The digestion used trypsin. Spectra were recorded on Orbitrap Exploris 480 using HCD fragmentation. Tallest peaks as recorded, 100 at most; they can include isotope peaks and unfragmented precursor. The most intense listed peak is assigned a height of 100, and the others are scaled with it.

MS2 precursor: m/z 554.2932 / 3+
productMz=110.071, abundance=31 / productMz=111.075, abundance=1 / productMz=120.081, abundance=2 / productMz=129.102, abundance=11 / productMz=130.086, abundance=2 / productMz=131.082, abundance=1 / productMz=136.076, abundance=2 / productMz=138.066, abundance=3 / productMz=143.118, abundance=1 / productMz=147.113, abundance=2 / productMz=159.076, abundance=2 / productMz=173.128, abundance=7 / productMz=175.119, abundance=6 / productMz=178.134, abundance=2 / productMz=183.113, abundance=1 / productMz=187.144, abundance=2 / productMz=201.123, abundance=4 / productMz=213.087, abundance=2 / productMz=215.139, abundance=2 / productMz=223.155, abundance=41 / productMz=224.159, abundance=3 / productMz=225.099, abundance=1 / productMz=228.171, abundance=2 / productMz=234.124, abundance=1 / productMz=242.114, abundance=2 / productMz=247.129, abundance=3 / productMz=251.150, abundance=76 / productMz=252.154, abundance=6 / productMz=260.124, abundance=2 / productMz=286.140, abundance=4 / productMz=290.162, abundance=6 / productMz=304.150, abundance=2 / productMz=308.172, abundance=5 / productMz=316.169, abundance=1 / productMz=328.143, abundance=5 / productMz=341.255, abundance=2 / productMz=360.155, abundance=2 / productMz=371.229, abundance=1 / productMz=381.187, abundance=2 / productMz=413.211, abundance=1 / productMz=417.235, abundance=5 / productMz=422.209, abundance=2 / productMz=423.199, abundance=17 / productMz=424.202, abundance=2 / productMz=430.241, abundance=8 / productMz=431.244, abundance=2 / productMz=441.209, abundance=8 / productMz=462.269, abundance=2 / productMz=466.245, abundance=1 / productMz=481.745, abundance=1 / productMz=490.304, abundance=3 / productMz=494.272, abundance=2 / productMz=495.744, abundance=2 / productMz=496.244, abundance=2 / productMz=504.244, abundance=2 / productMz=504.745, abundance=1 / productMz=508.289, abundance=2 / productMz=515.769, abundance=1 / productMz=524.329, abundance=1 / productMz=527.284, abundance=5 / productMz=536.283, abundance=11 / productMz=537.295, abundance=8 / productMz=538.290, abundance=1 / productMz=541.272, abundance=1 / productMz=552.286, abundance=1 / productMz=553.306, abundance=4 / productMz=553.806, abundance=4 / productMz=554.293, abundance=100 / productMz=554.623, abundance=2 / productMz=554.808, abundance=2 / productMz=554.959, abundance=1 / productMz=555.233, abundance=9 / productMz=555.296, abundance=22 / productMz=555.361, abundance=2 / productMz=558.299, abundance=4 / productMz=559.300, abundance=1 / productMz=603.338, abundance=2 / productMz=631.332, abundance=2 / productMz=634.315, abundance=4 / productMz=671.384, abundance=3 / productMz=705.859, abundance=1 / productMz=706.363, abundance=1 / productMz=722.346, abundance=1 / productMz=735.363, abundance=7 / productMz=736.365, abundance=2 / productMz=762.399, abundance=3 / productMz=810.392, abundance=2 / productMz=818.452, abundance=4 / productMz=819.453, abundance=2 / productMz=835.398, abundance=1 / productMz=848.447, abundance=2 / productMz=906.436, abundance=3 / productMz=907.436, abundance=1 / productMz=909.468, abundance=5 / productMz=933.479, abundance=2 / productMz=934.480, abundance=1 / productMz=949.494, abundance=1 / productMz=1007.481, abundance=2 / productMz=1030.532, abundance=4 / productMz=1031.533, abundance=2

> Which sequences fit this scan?
HIKDHPDFIQPASR
Probability: 0.90

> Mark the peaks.
554.29 p+++, 251.15 b2, 223.16 a2, 110.07 imm(H), 430.24 y4, 735.36 b13-NH3++, 175.12 y1, 252.15 b2 isotope, 558.30 y5, 818.45 y7, 1030.53 y9, 671.38 y6, 762.40 y13++, 224.16 a2 isotope, 933.48 y8, 422.21 b7++, 504.24 DFIQ internal, 495.74 b8++, 631.33 b5, 1031.53 y9 isotope, 213.09 PD internal, 120.08 imm(F), 494.27 b4, 603.34 a5, 360.16 PDF internal, 496.24 b8++ isotope, 554.62 p+++ isotope, 159.08 AS internal, 431.24 y4 isotope, 381.19 KDH internal, 819.45 y7 isotope, 515.77 y9++, 131.08 AS-CO internal, 705.86 y12++, 934.48 y8 isotope, 706.36 y12++ isotope, 541.27 y5-NH3, 554.96 p+++ 2nd isotope, 552.29 b9++, 111.08 imm(H) isotope, 559.30 y5 isotope, 316.17 b5++, 413.21 y4-NH3

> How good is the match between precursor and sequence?
We calculate m/z 554.2900, so the error is +5.8 ppm.

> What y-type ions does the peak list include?
y1, y4, y5, y6, y7, y8, y9, y12 and y13.

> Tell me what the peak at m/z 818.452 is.
For m/z 818.452, the assignment is y7: the last 7 residues (FIQPASR), charge 1+.

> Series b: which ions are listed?
b2, b4, b5, b7, b8 and b9.